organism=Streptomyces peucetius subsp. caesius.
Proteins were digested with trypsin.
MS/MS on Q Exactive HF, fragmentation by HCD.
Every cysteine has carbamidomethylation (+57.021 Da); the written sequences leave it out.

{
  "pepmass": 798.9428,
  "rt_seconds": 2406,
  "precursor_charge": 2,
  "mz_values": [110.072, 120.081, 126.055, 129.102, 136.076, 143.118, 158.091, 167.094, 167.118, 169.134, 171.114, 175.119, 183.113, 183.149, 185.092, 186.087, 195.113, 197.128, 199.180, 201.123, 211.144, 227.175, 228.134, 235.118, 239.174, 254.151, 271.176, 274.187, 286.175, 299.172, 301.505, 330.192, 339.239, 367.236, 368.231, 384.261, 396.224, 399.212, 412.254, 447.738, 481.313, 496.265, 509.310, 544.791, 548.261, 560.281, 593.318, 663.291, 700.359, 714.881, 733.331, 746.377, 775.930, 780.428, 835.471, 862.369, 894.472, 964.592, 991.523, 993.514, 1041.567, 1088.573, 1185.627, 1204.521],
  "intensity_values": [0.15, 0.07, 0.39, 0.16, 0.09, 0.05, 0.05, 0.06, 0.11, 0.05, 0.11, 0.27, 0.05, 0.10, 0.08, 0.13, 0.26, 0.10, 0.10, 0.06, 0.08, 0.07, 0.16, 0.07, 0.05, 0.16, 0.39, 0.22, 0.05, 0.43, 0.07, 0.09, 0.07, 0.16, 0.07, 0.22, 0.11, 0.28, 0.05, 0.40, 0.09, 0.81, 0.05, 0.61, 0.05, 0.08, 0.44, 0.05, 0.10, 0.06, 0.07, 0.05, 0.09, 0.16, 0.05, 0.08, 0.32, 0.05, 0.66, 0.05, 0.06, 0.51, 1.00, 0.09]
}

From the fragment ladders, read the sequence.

The precursor has m/z 798.9428 and charge 2+, which gives a neutral mass of 1595.871 Da.

The y-ion series, read from the C-terminus, with a start of 19.018 (water plus a proton):
y1 175.119: +156.101 = R
y2 274.187: +99.068 = V
y(n) 700.359: +426.172 = a gap, not read here
y(n) 894.472: +194.113 = tentatively P + P
y(n) 991.523: +97.051 = P
y(n) 1088.573: +97.050 = P
y(n) 1185.627: +97.054 = P
Spacing between the final y ion and MH+: 411.25 = a gap, not read here

b series, read from the N-terminus, starting from a proton (1.007):
b2 171.114: +170.107 = a gap consistent with A + V, or G + L/I
b3 228.134: +57.020 = G
b4 299.172: +71.038 = A
b5 412.254: +113.082 = L/I
b6 509.310: +97.056 = P

These steps get as far as [gap 170.107]GALPPP[gap 194.113][gap 426.172]VR, leaving the gaps open. Any L could be I.

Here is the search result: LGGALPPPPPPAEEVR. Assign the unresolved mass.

The gap of 170.107 is LG, calculated 170.106.
The gap of 194.113 is PP, calculated 194.106.
The gap of 426.172 is PAEE, calculated 426.175.
Whole peptide: calculated 1595.867 Da, measured 1595.871.

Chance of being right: 99%
Interpreted peaks: [(143.118, "a2+"), (158.091, "y1-NH3+"), (167.118, "PP-CO internal"), (171.114, "b2+"), (175.119, "y1+"), (183.149, "LP-CO internal"), (186.087, "GGA internal"), (195.113, "PP internal"), (211.144, "LP internal"), (228.134, "b3+"), (271.176, "a4+"), (274.187, "y2+"), (299.172, "b4+"), (384.261, "a5+"), (412.254, "b5+"), (447.738, "y8++"), (481.313, "a6+"), (496.265, "y9++"), (509.310, "b6+"), (544.791, "y10++"), (593.318, "y11++"), (700.359, "y6+"), (894.472, "y8+"), (991.523, "y9+"), (1088.573, "y10+"), (1185.627, "y11+")]